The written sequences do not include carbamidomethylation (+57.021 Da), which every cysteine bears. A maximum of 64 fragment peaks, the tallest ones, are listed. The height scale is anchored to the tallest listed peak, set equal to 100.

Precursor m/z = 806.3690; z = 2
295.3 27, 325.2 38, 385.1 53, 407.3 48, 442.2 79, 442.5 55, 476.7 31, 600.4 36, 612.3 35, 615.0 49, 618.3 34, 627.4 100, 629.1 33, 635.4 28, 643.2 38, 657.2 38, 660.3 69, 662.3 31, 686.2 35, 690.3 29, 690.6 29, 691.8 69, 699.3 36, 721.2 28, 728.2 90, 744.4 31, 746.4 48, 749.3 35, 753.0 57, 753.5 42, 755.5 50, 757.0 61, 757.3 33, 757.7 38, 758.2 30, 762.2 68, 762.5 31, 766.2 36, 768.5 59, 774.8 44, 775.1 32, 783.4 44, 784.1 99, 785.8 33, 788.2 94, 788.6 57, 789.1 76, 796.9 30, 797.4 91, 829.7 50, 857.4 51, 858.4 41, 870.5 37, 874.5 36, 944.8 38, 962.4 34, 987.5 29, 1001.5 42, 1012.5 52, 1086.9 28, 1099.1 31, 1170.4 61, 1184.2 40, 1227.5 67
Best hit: (+27.99)-TYSGYGAEQGQGPLR (highly likely)
Monoisotopic mass: 1610.7325 Da | Error: -5.6 ppm | Matched intensity: 28% | Bonds covered: 8 of 14 | Source protein: Aminotransferase class I/classII large domain-containing protein (AB1Y20_015274, A0AB34JX97) | Organism: Prymnesium parvum | Precursor neutral mass: 1610.723 Da | Order taken from the database: T1-Y2, S3-Y5, G10-Q11, P13-R15
Fragment ions: y3 (385.1) | y4 (442.2) | b5 (600.4) | y6 (627.4) | b6 (657.2) | y13++ (660.3) | b7 (728.2) | y7 (755.5) | precursor-H2O++ (797.4) | b8 (857.4) | y10 (1012.5) | b11 (1170.4) | b12 (1227.5)

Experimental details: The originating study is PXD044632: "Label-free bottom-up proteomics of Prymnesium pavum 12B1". The sample was prepared from Prymnesium parvum. Experimental condition: strain: 12B1; material: lyophilized cell pellet; extract: tryptic peptides (urea/SDS lysate). The sample was digested using trypsin. Measured on Orbitrap Fusion (CID). Fragments were measured at unit resolution, so match them within 0.5 m/z.